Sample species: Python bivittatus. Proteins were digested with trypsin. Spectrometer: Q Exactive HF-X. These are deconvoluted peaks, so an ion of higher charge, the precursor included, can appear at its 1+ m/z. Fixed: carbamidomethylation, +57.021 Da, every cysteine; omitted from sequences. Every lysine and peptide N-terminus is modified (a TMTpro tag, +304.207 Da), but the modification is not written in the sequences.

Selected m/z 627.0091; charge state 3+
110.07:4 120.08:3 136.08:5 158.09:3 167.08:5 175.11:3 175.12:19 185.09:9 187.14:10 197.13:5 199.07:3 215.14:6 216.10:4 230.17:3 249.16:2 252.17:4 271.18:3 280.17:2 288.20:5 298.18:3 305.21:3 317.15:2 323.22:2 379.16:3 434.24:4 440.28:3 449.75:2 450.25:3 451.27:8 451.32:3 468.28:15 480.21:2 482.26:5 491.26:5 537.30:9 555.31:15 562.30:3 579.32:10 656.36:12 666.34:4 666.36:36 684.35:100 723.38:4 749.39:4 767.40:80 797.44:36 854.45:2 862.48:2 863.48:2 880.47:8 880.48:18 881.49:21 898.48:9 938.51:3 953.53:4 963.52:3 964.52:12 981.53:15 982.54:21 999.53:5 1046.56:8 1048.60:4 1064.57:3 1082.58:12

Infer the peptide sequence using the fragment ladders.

The precursor ion (m/z 627.0091, charge 3+) has a neutral mass of 1878.005 Da.

y series | from C-terminus | start H2O + H+ (19.018):
y1 175.12: +156.10 = R
y2 288.20: +113.08 = L/I
y3 451.27: +163.07 = Y
y4 579.32: +128.05 = Q
y5 666.36: +87.04 = S
y6 767.40: +101.04 = T
y7 880.48: +113.08 = L/I
y8 981.53: +101.05 = T
y9 1082.58: +101.05 = T
Gap from the last y ion to MH+: 796.43 = residues left unassigned

b ladder, starting at 1.007 for a proton, read from the N-terminus:
b1 468.28: +467.27 = Y with the terminal +304.21
b2 555.31: +87.03 = S
b3 684.35: +129.04 = E
b4 797.44: +113.09 = L/I
b5 898.48: +101.04 = T
b6 999.53: +101.05 = T

Matched to YSELTTLTSQYIR, 1878.006 Da calc. The masses do not tell L from I, so that choice is not read from the ladders.

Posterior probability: 99%
Explained peaks:
b3: 684.35
y6: 767.40
b4: 797.44
y5: 666.36
y1: 175.12
y7: 880.48
b1: 468.28
b2: 555.31
y8: 981.53
y8-NH3: 964.52
y9: 1082.58
a3: 656.36
int. LT-CO: 187.14
y4: 579.32
b5: 898.48
b2-H2O: 537.30
b5-H2O: 880.47
y3: 451.27
int. LT: 215.14
y2: 288.20
b6: 999.53
int. LT-H2O: 197.13
Imm-Y: 136.08
y6-H2O: 749.39
y3-NH3: 434.24
int. SQ: 216.10
b3-H2O: 666.34
intact tag: 305.21
y2-NH3: 271.18
a1: 440.28
y9-H2O: 1064.57
y4-NH3: 562.30
int. SQY: 379.16
y1-NH3: 158.09
int. TSQY: 480.21
int. TSQ: 317.15
y7-H2O: 862.48